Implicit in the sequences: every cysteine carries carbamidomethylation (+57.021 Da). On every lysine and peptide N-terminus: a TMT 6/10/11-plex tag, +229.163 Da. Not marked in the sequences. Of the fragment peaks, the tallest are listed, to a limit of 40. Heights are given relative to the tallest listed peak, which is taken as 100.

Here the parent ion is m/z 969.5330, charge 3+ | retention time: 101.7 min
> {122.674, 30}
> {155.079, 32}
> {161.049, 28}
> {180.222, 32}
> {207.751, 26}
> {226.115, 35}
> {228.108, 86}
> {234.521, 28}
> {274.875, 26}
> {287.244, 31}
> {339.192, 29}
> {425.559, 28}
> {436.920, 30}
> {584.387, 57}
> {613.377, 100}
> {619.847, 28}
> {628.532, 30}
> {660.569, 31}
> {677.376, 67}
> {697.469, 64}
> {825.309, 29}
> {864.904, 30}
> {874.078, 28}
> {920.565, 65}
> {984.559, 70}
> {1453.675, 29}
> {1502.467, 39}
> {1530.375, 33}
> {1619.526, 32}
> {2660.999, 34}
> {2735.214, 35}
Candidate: QILLGPNTGLSGGM[Oxidation]PGALPPLPGKM[Oxidation]
Confidence in the match: about even, 60%
Close rivals: another sequence or form (about even, 40%)
Observed mass: 2905.577 Da
Fragment assignments:
- y4, 677.376
- y4(2+), 339.192
- y7, 984.559
- b3, 584.387
- b4, 697.469
- y4-64, 613.377
- y7-64, 920.565
- internal-PGA, 226.115

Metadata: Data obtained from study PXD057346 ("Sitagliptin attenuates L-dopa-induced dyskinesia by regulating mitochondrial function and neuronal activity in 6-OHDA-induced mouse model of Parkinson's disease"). Organism of origin: Mus musculus. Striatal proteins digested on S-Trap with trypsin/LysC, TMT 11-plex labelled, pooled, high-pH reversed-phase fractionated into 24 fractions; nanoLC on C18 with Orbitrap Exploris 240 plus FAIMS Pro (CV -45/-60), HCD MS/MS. Experimental condition: run type: fraction series; material: striatum; mixed conditions: vehicle + L-dopa and sitagliptin + L-dopa; fraction: fraction 05. The protein sample was treated with trypsin for digestion. Measured on Orbitrap Exploris 240 (HCD).